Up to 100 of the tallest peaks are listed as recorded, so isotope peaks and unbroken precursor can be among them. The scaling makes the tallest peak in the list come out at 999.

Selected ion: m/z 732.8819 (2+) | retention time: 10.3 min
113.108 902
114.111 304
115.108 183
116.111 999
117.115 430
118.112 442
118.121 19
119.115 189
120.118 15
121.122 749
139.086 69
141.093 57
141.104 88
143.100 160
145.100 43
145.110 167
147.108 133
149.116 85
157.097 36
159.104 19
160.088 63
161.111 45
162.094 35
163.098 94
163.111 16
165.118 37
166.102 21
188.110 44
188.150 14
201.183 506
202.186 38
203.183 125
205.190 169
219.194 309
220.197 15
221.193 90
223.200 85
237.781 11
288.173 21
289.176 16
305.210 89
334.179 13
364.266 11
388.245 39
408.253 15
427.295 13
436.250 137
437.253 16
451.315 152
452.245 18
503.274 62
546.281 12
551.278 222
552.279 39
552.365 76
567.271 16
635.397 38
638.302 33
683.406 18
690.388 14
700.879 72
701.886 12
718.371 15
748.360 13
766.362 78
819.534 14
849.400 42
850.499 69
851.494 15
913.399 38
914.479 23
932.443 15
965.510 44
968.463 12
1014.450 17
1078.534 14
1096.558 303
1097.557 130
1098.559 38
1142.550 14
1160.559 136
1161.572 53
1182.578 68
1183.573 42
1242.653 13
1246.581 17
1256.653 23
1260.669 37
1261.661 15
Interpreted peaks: 451.315 y1, 552.365 y2, 914.479 y5, 436.250 b1, 551.278 b2, 638.302 b3, 766.362 b4, 913.399 b5, 1014.450 b6, 635.397 y3-CH4SO, 965.510 y6-CH4SO, 748.360 b4-H2O, 849.400 b5-CH4SO, 408.253 a1, 700.879 prec-CH4SO²⁺, 305.210 cleaved tag, 113.108 reporter ion, 114.111 reporter ion, 115.108 reporter ion, 116.111 reporter ion, 117.115 reporter ion, 118.112 reporter ion, 118.121 reporter ion, 119.115 reporter ion, 120.118 reporter ion, 121.122 reporter ion, 437.253 b1 iso1, 552.279 b2 iso1
Rank 1: [iTRAQ8plex]-MDSQM[Oxidation]TK[iTRAQ8plex] (prob. 0.99)
Chemical formula: C46[13C]14H105N15[15N]2O20S2
Bonds covered: 6 of 6
Organism: Acanthochromis polyacanthus
Observed mass: 1463.749 Da
Residues whose order the peaks leave open: none

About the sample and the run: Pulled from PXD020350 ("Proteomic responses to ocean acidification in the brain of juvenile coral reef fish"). Species sampled: Acanthochromis polyacanthus. Experimental condition: material: whole brain; time: juvenile, 5 weeks old; extract: protein, tryptic peptides, SCX fractionated; mixed channels: control and elevated CO2 (short-term, long-term, inter-generational) for sensitive and tolerant parental phenotypes. Enzyme used for proteolysis: trypsin. The data come from Q Exactive HF.